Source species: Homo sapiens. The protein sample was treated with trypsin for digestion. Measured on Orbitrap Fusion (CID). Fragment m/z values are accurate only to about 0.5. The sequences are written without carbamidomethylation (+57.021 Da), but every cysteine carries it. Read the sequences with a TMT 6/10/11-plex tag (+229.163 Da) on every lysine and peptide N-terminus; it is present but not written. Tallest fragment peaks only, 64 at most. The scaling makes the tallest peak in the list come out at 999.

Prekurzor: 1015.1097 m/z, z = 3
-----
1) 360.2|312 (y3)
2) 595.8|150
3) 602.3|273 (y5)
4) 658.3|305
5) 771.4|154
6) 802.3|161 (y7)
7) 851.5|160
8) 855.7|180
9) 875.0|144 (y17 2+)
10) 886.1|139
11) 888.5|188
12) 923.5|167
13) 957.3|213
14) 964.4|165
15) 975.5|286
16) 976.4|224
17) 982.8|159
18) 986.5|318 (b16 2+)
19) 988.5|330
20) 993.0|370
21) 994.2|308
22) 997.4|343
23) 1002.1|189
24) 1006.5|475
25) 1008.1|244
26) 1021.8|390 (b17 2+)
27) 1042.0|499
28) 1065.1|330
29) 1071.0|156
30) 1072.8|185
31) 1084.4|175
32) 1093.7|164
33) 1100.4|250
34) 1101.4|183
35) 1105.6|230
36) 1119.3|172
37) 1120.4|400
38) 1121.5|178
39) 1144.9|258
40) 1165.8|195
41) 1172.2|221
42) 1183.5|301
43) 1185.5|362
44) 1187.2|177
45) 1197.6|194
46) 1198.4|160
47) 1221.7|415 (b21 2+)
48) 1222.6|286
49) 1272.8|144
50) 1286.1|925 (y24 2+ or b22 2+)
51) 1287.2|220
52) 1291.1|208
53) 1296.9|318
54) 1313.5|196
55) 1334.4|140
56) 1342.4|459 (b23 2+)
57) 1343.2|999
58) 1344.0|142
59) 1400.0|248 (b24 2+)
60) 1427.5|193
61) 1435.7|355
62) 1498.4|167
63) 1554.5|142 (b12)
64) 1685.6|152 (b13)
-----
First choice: QDDADQDM[+15.9949]MMAGMASQAAQEAEINAR
Assignment confidence: 30%
Runners-up: QDDADQDMM[+15.9949]MAGMASQAAQEAEINAR, 30%; QDDADQDMMM[+15.9949]AGMASQAAQEAEINAR, 20%; QDDADQDMMMAGM[+15.9949]ASQAAQEAEINAR, 5%
Observed mass: 3042.307 Da